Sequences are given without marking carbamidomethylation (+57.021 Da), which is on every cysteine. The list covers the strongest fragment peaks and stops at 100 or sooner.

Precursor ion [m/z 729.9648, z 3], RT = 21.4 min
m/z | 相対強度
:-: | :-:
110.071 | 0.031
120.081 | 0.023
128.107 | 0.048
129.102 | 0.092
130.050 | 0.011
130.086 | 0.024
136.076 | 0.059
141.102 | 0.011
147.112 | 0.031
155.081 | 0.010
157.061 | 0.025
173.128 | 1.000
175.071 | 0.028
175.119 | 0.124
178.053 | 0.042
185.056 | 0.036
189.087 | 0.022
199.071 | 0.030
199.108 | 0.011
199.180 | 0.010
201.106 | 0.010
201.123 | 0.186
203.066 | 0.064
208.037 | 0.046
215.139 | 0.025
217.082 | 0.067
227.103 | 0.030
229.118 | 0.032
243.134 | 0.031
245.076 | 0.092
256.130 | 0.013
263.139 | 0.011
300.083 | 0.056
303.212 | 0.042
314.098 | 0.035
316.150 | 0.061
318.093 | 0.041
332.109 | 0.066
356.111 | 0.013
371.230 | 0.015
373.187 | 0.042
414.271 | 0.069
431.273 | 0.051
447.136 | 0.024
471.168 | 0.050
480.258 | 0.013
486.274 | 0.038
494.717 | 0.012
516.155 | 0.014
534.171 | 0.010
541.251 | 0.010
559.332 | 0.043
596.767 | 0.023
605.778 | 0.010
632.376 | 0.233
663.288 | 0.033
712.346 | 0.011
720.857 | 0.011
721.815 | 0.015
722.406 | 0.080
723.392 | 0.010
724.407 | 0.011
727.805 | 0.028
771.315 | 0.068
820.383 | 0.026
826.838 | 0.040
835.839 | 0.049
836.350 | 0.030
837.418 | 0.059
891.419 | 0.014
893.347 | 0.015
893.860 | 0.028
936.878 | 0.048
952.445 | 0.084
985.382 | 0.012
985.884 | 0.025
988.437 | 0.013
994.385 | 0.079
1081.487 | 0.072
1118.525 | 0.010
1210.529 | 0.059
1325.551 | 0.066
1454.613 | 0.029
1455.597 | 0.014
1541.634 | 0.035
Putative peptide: SLDSDESEDEEDDYQQKR
Confidence: 0.99
PTMs: none
Molecular formula: C86H130N24O43
Matched intensity: 72%
Bond coverage: 16 of 17
Protein match: 28 kDa heat- and acid-stable phosphoprotein (PDAP1, Q13442)
Residues: 57-74
Protein's organism: Homo sapiens
Fragment assignments: 173.13: a2 | 201.12: b2 | 175.12: y1 | 245.08: int DE | 952.45: y7 | 722.41: y5 | 994.39: y16 2+ | 1081.49: y8 | 771.32: y12 2+ | 217.08: int ES | 332.11: int SDE | 1325.55: y10 | 203.07: int DS | 316.15: b3 | 837.42: y6 | 1210.53: y9 | 136.08: immonium Y | 300.08: int DSD-H2O | 431.27: y3 | 835.84: y13 2+ | 936.88: y15 2+ | 559.33: y4 | 303.21: y2 | 318.09: int DSD | 826.84: y13-H2O 2+ | 185.06: int DS-H2O | 1541.63: y12 | 314.10: int SDE-H2O | 663.29: y10 2+ | 229.12: int LD | 199.07: int ES-H2O | 1454.61: y11 | 727.81: y11 2+ | 175.07: int DS-CO | 820.38: y6-NH3 | 985.88: y16-NH3 2+ | 447.14: int DSDE | 596.77: y9-H2O 2+ | 189.09: int ES-CO | 893.35: y14 2+ | 985.38: y16-H2O 2+ | 605.78: y9 2+ | 541.25: y8 2+

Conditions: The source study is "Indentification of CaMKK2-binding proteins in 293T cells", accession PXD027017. The sample material stems from Homo sapiens. Flag immunoprecipitation from 293T cells overexpressing Flag-EV or Flag-CaMKK2; SDS-PAGE separation, in-gel digestion, peptide extraction; LC-MS/MS on Q Exactive; Proteome Discoverer 2.1. Sample details: strain: HEK293T; material: cells; genotype: Flag empty vector; treatment: pull-down control (Flag empty vector); extract: anti-Flag immunoprecipitate. Proteins were subjected to digestion with trypsin. Instrument: Q Exactive, HCD.